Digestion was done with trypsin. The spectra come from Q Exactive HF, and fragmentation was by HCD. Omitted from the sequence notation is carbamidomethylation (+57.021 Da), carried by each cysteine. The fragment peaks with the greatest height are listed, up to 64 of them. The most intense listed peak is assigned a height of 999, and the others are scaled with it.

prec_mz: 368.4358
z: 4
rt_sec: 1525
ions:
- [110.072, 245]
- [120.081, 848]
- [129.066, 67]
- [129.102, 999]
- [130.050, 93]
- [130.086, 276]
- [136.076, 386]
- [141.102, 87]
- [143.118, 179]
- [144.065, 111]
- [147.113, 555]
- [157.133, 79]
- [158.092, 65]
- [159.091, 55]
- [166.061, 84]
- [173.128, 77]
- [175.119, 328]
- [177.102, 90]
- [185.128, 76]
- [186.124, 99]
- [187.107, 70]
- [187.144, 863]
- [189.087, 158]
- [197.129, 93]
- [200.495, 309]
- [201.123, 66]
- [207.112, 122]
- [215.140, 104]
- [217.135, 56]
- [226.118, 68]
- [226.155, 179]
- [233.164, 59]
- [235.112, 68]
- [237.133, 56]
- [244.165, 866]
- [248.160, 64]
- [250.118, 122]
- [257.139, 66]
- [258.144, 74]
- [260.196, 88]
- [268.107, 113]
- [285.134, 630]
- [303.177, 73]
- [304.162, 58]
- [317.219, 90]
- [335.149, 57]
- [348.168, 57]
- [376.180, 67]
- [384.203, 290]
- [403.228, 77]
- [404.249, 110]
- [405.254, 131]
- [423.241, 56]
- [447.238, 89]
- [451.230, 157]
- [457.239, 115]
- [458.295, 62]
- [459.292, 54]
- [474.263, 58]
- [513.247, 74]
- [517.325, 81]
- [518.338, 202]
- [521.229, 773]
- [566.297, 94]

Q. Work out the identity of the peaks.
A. 147.113 -> y1 +K, 244.165 -> y2 +P, 258.144 -> y5²⁺ +GVD, 285.134 -> b2 +FH, 384.203 -> b3 +V, 513.247 -> b4 +E, 129.102 -> y1-H2O, 130.086 -> y1-NH3, 226.155 -> y2-H2O, 257.139 -> a2, 110.072 -> imm(H), 120.081 -> imm(F)

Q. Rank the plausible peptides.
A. FHVEEEGKGVDPK
Certainty: 99%